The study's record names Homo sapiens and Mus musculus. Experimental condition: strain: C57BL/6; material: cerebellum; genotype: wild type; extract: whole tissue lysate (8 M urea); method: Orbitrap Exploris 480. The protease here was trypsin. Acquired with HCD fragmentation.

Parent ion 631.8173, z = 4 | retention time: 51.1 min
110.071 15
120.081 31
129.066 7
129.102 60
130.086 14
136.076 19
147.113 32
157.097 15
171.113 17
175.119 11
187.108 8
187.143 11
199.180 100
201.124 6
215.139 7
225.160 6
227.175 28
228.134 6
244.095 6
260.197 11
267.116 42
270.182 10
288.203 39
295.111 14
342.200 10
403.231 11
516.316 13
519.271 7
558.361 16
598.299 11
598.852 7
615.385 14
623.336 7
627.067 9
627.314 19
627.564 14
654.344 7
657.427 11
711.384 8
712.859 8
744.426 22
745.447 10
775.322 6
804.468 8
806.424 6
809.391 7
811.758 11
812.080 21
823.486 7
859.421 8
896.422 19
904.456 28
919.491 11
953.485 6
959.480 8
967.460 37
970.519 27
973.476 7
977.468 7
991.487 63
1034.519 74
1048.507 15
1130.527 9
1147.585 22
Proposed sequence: LAHEFLQNFCAGNQQNQALLHK (confidence 0.85)
Calculated monoisotopic mass: 2523.2441 Da
Matched intensity: 20%
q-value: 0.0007
Precursor neutral mass: 2523.240 Da
Identified fragments: 147.113 y(1), 823.486 y(7), 712.859 y(13)++, 598.299 b(5), 711.384 b(6), 953.485 b(8), 129.102 y(1)-H2O, 130.086 y(1)-NH3, 627.314 parent-H2O++++, 627.564 parent-NH3++++, 110.071 H immonium, 120.081 F immonium